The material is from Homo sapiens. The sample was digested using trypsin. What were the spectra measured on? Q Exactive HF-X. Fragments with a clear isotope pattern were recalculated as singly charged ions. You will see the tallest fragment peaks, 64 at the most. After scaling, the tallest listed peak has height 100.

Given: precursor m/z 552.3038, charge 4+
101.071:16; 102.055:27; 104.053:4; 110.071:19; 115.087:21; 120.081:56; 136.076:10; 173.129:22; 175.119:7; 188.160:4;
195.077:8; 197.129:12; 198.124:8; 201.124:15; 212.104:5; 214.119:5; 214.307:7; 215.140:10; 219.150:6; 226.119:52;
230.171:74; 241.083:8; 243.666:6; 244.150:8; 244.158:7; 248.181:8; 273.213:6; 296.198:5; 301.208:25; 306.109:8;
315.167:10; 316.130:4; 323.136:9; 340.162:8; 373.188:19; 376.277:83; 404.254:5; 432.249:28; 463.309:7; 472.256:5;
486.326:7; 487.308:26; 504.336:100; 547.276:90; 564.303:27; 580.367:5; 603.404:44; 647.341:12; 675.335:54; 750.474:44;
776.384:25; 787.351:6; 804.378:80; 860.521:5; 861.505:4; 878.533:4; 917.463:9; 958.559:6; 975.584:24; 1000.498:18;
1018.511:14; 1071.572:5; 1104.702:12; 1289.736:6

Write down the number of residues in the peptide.
Residue count: 15.

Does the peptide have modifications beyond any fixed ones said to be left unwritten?
Yes. Modification list: a TMT 6/10/11-plex tag on the N-terminus and a TMT 6/10/11-plex tag on K15.

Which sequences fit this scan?
(+229.16)-AMDQEITVNPQFVQK(+229.16)
Estimated probability: 0.99
Not ruled out: none close

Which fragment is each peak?
imm(Q) 101.071, imm(E) 102.055, imm(M) 104.053, imm(F) 120.081, internal TV-CO 173.129, internal IT-H2O 197.129, internal PQ-CO 198.124, internal TV 201.124, internal NP 212.104, internal VN 214.119, internal IT 215.140, internal PQ 226.119, whole tag 230.171, y2-NH3++ 244.158, a1 273.213, b1 301.208, internal TVN 315.167, internal NPQ 340.162, internal PQF 373.188, y1 376.277, a2 404.254, b2 432.249, internal PQFV 472.256, y2-H2O 486.326, y2-NH3 487.308, y2 504.336, b3 547.276, y3 603.404, a4 647.341, b4 675.335, y4 750.474, a5 776.384, b5-NH3 787.351, b5 804.378, y5-NH3 861.505, y5 878.533, b6 917.463, y6-NH3 958.559, y6 975.584, b7-H2O 1000.498, b7 1018.511, y9 1289.736

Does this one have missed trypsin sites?
Count: 0.

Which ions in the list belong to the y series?
y1, y2, y3, y4, y5, y6 and y9.

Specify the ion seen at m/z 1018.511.
The peak at m/z 1018.511 is b7: the first 7 residues (AMDQEIT), charge 1+.